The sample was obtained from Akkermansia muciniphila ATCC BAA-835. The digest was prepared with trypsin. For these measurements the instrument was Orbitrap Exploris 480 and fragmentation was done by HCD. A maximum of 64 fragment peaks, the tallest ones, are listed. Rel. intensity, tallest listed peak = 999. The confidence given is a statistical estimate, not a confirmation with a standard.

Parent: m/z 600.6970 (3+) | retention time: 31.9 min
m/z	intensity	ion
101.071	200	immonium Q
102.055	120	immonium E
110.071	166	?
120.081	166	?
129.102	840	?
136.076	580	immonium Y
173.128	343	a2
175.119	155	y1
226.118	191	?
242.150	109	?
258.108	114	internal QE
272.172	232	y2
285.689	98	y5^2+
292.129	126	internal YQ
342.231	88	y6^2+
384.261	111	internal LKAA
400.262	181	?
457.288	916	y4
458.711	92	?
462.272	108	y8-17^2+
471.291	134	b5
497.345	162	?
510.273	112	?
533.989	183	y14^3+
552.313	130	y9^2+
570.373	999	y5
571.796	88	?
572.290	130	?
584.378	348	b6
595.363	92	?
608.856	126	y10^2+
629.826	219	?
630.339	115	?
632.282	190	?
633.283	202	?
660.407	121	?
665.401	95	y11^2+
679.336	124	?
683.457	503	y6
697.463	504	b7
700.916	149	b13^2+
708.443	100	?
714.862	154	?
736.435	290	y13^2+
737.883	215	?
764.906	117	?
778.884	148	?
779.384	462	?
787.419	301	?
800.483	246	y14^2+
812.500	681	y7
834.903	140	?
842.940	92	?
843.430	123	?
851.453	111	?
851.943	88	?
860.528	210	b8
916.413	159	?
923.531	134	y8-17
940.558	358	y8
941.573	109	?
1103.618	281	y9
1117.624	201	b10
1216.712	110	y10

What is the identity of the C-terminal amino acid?
It is arginine (R).

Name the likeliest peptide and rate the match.
SLKAAILYQEILGKPR (0.99)